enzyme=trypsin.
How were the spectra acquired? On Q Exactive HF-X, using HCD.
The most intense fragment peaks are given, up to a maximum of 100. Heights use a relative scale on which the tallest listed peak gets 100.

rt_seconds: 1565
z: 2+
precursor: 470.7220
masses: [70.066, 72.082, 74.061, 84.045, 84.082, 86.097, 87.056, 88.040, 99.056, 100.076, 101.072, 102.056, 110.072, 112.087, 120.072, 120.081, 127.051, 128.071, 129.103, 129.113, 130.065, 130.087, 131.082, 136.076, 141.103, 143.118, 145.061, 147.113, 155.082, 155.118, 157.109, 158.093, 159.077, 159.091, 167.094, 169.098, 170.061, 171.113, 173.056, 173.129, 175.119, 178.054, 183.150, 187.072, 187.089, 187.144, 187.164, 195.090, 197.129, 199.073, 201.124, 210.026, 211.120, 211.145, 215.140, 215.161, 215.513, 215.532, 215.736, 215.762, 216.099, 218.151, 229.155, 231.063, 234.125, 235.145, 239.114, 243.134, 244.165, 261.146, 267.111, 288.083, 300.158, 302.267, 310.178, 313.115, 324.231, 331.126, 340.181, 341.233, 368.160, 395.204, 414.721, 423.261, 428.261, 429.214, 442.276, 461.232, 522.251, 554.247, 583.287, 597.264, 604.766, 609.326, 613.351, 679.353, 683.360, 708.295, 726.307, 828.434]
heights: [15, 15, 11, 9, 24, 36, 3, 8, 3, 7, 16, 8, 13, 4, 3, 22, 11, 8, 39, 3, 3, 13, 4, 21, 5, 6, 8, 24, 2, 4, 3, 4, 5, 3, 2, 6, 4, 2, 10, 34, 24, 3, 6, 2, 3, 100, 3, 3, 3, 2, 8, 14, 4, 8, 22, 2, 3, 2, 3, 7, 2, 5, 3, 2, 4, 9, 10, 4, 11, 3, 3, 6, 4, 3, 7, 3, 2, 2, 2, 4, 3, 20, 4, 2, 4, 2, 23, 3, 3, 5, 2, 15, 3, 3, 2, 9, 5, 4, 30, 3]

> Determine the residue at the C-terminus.
Arginine, symbol R.

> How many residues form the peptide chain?
Residue count: 8.

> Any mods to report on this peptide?
No modifications to list.

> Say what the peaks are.
y1: 175.12
y3: 395.20
y5: 597.26
y6: 726.31
b2: 215.14
y1-H2O: 157.11
y1-NH3: 158.09
y6-H2O: 708.30
b2-H2O: 197.13
a1: 74.06
a2: 187.14
Imm-E-H2O: 84.05
Imm-L/I: 86.10
Imm-D: 88.04
Imm-E: 102.06
Imm-R-NH3: 112.09
Imm-R: 129.11
Imm-Y: 136.08

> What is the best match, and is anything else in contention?
TLESDGYR
Confidence in the match: 0.98

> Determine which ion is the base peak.
That's a2 at m/z 187.144, in other words the first 2 residues (TL), charge 1+, minus CO.